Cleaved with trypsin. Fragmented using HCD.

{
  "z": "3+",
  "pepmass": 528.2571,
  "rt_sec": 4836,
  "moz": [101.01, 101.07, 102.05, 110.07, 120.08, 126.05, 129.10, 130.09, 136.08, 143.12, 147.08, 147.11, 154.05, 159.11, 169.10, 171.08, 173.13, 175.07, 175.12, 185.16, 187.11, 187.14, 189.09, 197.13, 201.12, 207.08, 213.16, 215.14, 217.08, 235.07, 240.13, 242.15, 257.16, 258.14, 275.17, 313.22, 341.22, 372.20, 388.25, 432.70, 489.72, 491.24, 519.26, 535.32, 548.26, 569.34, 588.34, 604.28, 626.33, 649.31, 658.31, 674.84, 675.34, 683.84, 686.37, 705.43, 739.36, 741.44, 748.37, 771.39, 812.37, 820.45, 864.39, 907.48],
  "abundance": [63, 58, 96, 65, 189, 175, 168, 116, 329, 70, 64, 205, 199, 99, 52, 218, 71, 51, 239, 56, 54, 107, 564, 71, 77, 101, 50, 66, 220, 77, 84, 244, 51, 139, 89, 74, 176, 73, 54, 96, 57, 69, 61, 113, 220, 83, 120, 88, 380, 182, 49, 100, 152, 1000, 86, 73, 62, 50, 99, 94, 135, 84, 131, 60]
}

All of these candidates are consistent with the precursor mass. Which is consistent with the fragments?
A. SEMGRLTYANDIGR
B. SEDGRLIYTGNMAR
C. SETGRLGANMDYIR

B

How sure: 99%
Peak identities: {"102.05": "immonium E", "136.08": "immonium Y", "175.12": "y1", "189.09": "a2", "217.08": "b2", "491.24": "y4", "548.26": "y5", "626.33": "y11 2+", "649.31": "y6", "658.31": "b6", "674.84": "y12-H2O 2+", "675.34": "y12-NH3 2+", "683.84": "y12 2+", "739.36": "y13-H2O 2+", "748.37": "y13 2+", "771.39": "b7", "812.37": "y7"}